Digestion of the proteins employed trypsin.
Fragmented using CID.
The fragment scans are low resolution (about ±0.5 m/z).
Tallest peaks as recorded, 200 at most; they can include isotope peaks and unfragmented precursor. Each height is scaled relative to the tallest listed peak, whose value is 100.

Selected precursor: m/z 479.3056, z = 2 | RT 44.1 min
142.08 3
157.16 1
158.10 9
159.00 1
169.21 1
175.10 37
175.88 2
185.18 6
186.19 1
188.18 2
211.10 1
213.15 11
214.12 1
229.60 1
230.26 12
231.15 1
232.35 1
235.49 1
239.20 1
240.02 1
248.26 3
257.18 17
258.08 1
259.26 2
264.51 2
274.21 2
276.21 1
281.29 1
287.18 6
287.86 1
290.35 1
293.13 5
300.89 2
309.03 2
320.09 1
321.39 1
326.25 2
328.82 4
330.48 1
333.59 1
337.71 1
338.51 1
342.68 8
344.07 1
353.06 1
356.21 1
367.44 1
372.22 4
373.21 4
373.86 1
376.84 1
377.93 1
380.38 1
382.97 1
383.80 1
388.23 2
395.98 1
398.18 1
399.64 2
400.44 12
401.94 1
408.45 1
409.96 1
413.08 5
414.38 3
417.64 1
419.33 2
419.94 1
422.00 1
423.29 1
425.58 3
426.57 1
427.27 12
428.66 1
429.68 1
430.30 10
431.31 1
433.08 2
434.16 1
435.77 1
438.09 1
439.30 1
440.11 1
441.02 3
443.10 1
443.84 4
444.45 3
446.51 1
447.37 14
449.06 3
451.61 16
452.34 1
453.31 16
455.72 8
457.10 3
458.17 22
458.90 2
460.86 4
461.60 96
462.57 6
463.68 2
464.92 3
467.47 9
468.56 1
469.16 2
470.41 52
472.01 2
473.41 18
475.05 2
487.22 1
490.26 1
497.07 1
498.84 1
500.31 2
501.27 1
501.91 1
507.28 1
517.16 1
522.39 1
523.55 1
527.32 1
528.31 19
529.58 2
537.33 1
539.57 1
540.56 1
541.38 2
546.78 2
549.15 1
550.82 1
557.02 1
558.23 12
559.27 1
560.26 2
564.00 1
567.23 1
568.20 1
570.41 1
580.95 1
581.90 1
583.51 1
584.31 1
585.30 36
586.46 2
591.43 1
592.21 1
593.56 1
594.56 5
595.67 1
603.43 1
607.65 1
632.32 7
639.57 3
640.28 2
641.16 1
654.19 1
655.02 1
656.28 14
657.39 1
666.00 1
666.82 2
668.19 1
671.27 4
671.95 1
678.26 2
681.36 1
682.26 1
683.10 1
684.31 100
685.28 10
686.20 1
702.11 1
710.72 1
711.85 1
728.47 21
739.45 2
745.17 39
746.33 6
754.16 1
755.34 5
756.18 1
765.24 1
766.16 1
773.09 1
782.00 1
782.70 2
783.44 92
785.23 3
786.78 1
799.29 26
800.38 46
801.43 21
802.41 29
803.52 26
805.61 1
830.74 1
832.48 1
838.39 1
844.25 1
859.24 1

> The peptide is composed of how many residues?
7 residues.

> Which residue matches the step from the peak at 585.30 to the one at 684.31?
The gap equals 99.01 and corresponds to valine (V), which has a residue mass of 99.07.

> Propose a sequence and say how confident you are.
1. [+229.1629]-GLQGVVR - 0.85
2. [+229.1629]-GIQGVVR - 0.15

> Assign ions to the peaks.
158.10: y1-NH3
175.10: y1
257.18: y2-NH3
274.21: y2
287.18: b1
372.22: a2
373.21: y3
430.30: y4
431.31: y4 isotope
470.41: precursor-H2O++
500.31: a3
528.31: b3
558.23: y5
559.27: y5 isotope
585.30: b4
586.46: b4 isotope
684.31: b5
685.28: b5 isotope
783.44: b6

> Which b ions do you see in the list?
b1, b3, b4, b5 and b6.

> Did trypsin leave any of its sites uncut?
No missed cleavages.

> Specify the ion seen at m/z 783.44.
For m/z 783.44, the assignment is b6: the first 6 residues (GLQGVV), charge 1+.

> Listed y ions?
y1, y2, y3, y4 and y5.